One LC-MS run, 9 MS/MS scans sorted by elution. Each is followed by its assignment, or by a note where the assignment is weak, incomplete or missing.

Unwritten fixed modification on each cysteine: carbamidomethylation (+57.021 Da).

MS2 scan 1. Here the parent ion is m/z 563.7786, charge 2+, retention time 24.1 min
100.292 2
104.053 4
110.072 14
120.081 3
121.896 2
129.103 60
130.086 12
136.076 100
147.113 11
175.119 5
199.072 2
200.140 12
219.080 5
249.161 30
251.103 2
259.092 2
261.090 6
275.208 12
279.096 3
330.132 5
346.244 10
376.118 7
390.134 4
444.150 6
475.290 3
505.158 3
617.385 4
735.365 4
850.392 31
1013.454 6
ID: LYDMEEAKK (confidence 99%)
Peaks accounted for: M immonium (104.053), y_1-H2O (129.103), y_1-NH3 (130.086), Y immonium (136.076), y_1 (147.113), internal AK (200.140), a_2 (249.161), internal YD-CO (251.103), internal EE (259.092), internal ME (261.090), y_2 (275.208), internal YD (279.096), y_3 (346.244), internal DME (376.118), internal MEE (390.134), y_4 (475.290), internal DMEE (505.158), y_6 (735.365), y_7 (850.392), y_8 (1013.454)

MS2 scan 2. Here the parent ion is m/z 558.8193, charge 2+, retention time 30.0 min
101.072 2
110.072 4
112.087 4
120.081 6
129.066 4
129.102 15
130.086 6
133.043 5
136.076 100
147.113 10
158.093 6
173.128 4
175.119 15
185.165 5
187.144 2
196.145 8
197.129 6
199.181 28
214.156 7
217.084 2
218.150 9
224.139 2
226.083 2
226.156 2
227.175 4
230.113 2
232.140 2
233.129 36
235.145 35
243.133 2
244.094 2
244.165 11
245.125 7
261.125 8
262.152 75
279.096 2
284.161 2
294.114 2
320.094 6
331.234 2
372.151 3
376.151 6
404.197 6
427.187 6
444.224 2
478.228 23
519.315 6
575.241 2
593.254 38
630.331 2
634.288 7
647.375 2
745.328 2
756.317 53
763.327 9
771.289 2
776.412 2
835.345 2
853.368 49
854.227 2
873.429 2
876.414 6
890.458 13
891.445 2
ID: LLNEQTSIAK (confidence 90%)
Peaks accounted for: Q immonium (101.072), y_1-H2O (129.102), y_1-NH3 (130.086), y_1 (147.113), a_2 (199.181), y_2 (218.150), b_2 (227.175), y_3 (331.234), y_5 (519.315), y_6 (647.375), y_7 (776.412), y_8-NH3 (873.429), y_8 (890.458)

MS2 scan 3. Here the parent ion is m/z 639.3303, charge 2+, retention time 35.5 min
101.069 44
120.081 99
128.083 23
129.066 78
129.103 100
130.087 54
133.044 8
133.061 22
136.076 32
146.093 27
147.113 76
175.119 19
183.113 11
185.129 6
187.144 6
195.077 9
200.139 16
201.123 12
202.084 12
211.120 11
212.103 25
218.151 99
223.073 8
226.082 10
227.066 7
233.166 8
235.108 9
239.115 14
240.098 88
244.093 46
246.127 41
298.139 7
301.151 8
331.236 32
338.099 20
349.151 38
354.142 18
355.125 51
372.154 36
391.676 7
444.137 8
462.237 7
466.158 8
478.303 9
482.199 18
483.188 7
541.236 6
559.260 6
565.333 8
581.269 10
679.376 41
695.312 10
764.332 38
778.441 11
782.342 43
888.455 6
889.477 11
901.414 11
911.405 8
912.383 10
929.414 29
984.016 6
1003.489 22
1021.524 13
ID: QQDQVNSFIAK (confidence 99%)
Peaks accounted for: a_1 (101.069), F immonium (120.081), y_1-H2O (129.103), y_1-NH3 (130.087), y_1 (147.113), internal IA (185.129), y_2-H2O (200.139), y_2-NH3 (201.123), internal NS (202.084), y_2 (218.151), internal SF (235.108), b_2-H2O (239.115), b_2-NH3 (240.098), internal QD (244.093), internal VNS (301.151), y_3 (331.236), internal NSF (349.151), b_3-H2O (354.142), b_3-NH3 (355.125), b_3 (372.154), internal NSFI (462.237), y_4 (478.303), b_4-H2O (482.199), b_4-NH3 (483.188), y_5 (565.333), b_5-H2O (581.269), y_6 (679.376), b_6-H2O (695.312), y_7 (778.441), b_7-H2O (782.342), y_8-NH3 (889.477), b_8-H2O (929.414), y_9 (1021.524)

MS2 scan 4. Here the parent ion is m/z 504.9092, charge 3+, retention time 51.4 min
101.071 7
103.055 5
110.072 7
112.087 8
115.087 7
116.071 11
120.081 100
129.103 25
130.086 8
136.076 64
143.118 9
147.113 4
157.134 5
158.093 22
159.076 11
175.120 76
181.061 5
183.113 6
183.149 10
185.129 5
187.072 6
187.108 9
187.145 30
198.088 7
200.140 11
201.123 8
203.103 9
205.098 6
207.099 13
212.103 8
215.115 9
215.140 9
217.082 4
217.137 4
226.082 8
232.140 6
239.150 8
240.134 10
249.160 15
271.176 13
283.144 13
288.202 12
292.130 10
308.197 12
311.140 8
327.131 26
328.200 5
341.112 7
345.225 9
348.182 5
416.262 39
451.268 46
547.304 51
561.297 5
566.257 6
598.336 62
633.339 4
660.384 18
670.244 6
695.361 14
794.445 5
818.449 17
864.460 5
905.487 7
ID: QNDESNNLFYIR (confidence 90%)
Peaks accounted for: a_1 (101.071), R-NH3 immonium (112.087), F immonium (120.081), Y immonium (136.076), y_1-NH3 (158.093), y_1 (175.120), a_2 (215.115), internal ES (217.082), b_2-NH3 (226.082), y_2-NH3 (271.176), internal FY-CO (283.144), y_2 (288.202), internal FY (311.140), b_3-NH3 (341.112), y_3 (451.268), y_4 (598.336), b_6-H2O (670.244)
Probable second peptide in the scan: QKPNDISALMALGR/3 at m/z 505.28, with y_2 (232.140), y_3 (345.225), y_4 (416.262), y_5 (547.304), y_6 (660.384)

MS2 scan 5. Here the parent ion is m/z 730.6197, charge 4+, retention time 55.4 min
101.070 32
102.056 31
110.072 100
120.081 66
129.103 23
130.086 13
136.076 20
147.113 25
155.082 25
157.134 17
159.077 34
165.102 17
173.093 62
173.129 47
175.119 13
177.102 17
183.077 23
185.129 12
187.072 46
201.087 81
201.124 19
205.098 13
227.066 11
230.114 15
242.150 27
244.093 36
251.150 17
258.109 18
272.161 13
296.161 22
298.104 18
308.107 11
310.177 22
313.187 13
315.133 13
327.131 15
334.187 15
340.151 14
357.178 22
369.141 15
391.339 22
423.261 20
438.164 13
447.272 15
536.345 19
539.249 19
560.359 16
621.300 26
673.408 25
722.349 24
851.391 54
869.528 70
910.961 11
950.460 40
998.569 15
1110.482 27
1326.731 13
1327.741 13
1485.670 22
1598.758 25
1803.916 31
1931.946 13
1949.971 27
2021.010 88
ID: EALQDAASLAEQDNHSQIEPVHLLYK (confidence 90%)
Peaks accounted for: Q immonium (101.070), a_1 (102.056), H immonium (110.072), y_1-H2O (129.103), y_1-NH3 (130.086), Y immonium (136.076), y_1 (147.113), internal AL-CO (157.134), internal AS (159.077), a_2 (173.093), internal SL-CO (173.129), b_2-H2O (183.077), internal AL (185.129), internal DA (187.072), b_2 (201.087), internal SL (201.124), internal AAS (230.114), internal LQ (242.150), internal QD (244.093), internal HL (251.150), internal EQ (258.109), internal ASL (272.161), b_3-H2O (296.161), y_2 (310.177), internal ALQ (313.187), internal QDA (315.133), internal PVH (334.187), internal LQD (357.178), y_3 (423.261), internal PVHL (447.272), y_4 (536.345), b_5-H2O (539.249), internal PVHLL (560.359), y_5 (673.408), y_7 (869.528), y_15(2+) (910.961), y_8 (998.569), y_15-NH3 (1803.916), y_16 (1949.971), y_17 (2021.010)
Probable second peptide in the scan: GFFCVETPYGER/2 at m/z 731.33, with y_1 (175.119), b_2 (205.098), y_5 (621.300), y_6 (722.349), y_7 (851.391), y_8 (950.460)

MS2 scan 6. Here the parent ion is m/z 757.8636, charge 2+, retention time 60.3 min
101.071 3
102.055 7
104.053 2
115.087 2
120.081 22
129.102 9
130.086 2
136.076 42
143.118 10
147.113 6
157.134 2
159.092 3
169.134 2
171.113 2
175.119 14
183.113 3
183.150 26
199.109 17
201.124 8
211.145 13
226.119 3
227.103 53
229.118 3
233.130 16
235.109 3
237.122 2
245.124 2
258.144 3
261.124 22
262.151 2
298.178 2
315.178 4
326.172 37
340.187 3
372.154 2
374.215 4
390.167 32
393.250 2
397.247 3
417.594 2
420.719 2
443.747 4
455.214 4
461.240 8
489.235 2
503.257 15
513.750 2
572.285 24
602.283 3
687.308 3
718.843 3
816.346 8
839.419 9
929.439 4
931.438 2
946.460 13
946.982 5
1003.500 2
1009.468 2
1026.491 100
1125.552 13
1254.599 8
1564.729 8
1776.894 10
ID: YPEVPIEDFYSR (confidence 99%)
Peaks accounted for: E immonium (102.055), F immonium (120.081), Y immonium (136.076), y_1 (175.119), internal PI-CO (183.150), internal PE-CO (199.109), internal EV-CO (201.124), internal PI (211.145), internal PE (227.103), internal EV (229.118), a_2 (233.130), y_2-NH3 (245.124), b_2 (261.124), y_2 (262.151), internal PEV (326.172), internal PIE (340.187), b_3-H2O (372.154), b_3 (390.167), internal PIED (455.214), a_4 (461.240), b_4 (489.235), y_8(2+) (513.750), y_4 (572.285), internal PIEDF (602.283), y_5 (687.308), y_6 (816.346), y_7 (929.439), y_8-NH3 (1009.468), y_8 (1026.491), y_9 (1125.552), y_10 (1254.599)

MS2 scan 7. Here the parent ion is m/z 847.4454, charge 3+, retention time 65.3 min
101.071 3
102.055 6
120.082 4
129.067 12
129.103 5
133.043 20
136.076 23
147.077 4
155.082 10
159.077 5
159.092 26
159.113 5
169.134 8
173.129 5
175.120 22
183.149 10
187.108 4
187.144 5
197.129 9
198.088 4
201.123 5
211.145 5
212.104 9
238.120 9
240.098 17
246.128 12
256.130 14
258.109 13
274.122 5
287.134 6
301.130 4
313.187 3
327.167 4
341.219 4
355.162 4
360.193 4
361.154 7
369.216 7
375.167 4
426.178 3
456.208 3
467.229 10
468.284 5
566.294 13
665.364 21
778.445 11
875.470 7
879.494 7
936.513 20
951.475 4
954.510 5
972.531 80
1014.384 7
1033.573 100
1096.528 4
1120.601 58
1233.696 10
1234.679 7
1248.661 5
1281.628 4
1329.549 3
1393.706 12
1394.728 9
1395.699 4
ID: SVSAQPEQTPAPVYLPGTSGVLWR (confidence 90%)
Peaks accounted for: Q immonium (101.071), E immonium (102.055), Y immonium (136.076), W immonium (159.092), a_2 (159.113), y_1 (175.120), b_2 (187.108), b_3-H2O (256.130), internal SAQ (287.134), b_4-H2O (327.167), internal QPE (355.162), internal PVY (360.193), internal LPGT (369.216), b_5-NH3 (456.208), y_12-H2O(2+) (665.364), y_8 (875.470), y_9-H2O (954.510), y_9 (972.531), b_11 (1096.528), y_11 (1248.661)
Probable second peptide in the scan: EQWNDGSNTLCISPGTIVVYER/3 at m/z 846.74, with b_2 (258.109), y_3 (467.229), y_4 (566.294), y_6 (778.445), y_7 (879.494), y_8 (936.513), y_9 (1033.573), y_10 (1120.601)

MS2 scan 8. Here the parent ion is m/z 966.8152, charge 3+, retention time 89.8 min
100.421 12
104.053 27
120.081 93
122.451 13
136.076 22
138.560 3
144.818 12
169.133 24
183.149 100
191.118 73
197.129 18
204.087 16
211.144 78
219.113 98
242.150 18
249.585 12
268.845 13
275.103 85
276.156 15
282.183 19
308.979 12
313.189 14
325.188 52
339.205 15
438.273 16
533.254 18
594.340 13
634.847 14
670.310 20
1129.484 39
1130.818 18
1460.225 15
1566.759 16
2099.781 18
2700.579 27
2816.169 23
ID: FALPIAGLMSAMEPVQLADCIHDAAEK (confidence 60%)
Peaks accounted for: M immonium (104.053), F immonium (120.081), a_2 (191.118), b_2 (219.113), internal IAG (242.150), y_2 (276.156), internal ALP (282.183), internal QLA (313.189), internal PVQ (325.188), internal PIAG (339.205), internal PVQL (438.273), y_5 (533.254), y_6 (670.310), y_10 (1129.484), y_14 (1566.759)

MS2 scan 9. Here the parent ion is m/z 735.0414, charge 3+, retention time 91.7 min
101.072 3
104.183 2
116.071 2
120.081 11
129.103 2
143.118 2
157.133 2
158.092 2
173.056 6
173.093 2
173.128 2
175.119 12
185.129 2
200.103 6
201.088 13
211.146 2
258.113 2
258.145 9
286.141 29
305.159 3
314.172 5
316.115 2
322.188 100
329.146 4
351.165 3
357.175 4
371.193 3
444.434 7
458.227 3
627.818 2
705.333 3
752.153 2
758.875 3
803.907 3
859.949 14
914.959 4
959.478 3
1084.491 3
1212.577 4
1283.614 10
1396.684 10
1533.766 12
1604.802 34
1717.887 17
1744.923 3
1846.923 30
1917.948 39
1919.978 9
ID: DGLAELAQEIQAELREDFR (confidence 90%)
Peaks accounted for: Q immonium (101.072), F immonium (120.081), internal LA-CO (157.133), y_1-NH3 (158.092), b_2 (173.056), internal AE-CO (173.093), y_1 (175.119), internal LA (185.129), internal AQ (200.103), internal AE (201.088), a_3 (258.145), b_3 (286.141), y_2-NH3 (305.159), internal LAE (314.172), y_2 (322.188), internal AQE (329.146), b_4 (357.175), internal QEI (371.193), y_5-NH3 (705.333), y_12-NH3(2+) (758.875), y_15-H2O(2+) (914.959), y_16(2+) (959.478), y_12 (1533.766), y_13 (1604.802), y_14 (1717.887), y_15 (1846.923), y_16 (1917.948)

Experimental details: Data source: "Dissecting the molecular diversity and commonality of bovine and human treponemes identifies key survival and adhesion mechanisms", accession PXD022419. Comparative genomics of bovine digital dermatitis treponemes, human treponemes and a bovine gastrointestinal treponeme, supported by shotgun proteomics of the sequenced strains grown in routine culture. Proteomes were used to confirm expression of genes unique to bovine strains, such as the phosphate utilisation cluster and the mannuronic acid sugar pathway. Experimental condition: material: cell pellet. The proteins had been digested by trypsin. Spectra from Q Exactive.